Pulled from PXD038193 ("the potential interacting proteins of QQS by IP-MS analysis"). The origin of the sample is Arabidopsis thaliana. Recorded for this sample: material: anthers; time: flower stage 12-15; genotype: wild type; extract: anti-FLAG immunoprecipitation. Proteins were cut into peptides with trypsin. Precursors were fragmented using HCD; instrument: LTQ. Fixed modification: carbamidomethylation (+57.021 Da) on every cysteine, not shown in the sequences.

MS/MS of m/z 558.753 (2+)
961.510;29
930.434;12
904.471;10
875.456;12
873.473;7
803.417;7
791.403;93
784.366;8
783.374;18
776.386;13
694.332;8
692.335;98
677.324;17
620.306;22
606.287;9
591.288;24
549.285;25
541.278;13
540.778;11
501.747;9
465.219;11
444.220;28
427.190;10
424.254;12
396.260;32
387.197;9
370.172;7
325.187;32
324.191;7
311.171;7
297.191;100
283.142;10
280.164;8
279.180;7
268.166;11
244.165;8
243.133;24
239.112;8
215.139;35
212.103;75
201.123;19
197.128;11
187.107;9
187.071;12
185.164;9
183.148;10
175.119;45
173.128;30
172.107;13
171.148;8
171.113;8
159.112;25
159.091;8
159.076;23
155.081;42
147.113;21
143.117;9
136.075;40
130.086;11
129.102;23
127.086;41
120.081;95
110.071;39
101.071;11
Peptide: DAFYACLEK
Match confidence: 98%
Other candidates: -
Molecular formula: C50H73N11O16S; Calculated mass: 1115.4957 Da; Measured neutral mass: 1115.491 Da
Fragment matches:
- 120.081: Imm-F
- 136.075: Imm-Y
- 129.102: y1-H2O
- 159.076: a2
- 620.306: y5
- 147.113: y1
- 783.374: y6
- 930.434: y7
- 187.071: b2
- 130.086: y1-NH3